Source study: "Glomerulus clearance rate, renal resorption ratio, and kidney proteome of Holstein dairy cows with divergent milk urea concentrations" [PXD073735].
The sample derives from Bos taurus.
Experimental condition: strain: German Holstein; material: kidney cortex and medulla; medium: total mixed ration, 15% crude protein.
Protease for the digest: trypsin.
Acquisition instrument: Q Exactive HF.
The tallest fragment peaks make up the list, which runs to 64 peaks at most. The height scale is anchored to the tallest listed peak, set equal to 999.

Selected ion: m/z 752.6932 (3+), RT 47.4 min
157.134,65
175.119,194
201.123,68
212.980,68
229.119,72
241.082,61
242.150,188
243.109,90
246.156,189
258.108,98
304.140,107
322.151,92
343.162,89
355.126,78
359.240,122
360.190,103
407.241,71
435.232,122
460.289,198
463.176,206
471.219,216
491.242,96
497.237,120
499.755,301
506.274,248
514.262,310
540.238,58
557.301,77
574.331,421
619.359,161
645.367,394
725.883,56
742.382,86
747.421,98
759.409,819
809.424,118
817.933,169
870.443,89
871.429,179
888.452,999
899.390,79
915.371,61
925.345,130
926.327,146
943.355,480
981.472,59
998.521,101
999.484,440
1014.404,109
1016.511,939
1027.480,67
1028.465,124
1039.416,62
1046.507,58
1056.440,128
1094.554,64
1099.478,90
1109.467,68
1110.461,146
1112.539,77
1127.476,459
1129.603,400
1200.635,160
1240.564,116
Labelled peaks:
mz,ion
175.119,y1
201.123,a2
229.119,b2
242.150,int IQ
243.109,int NQ
246.156,y2
258.108,int QE
304.140,int PSH-H2O
322.151,int PSH
343.162,b3
359.240,y3
435.232,int PSHL
460.289,y4
463.176,b8-H2O(2+)
471.219,b4
499.755,y9-H2O(2+)
506.274,int PSHLA
557.301,y5-NH3
574.331,y5
619.359,int PSHLAI
645.367,y6
742.382,y7-NH3
759.409,y7
809.424,y15-NH3(2+)
817.933,y15(2+)
870.443,y8-H2O
871.429,y8-NH3
888.452,y8
925.345,b8-H2O
926.327,b8-NH3
943.355,b8
999.484,y9-NH3
1016.511,y9
1039.416,b9-NH3
1056.440,b9
1099.478,a10
1109.467,b10-H2O
1110.461,b10-NH3
1127.476,b10
1129.603,y10
1200.635,y11
1240.564,b11
Best candidate: IDNQC(triox)PSHLAIQENANTLAR
Est. probability: 0.90
Modified residues: trioxidation on C5
Chemical formula: C91H150N30O35S
Calculated mass: 2255.0601 Da
Precursor mass error: -1.0 ppm
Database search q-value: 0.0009
Protein: Fructose-bisphosphate aldolase B (ALDOB, Q3T0S5)
Position in protein: 154-173
Taxon: Bos taurus
Stretches of unproven order: I1-D2, P6-H8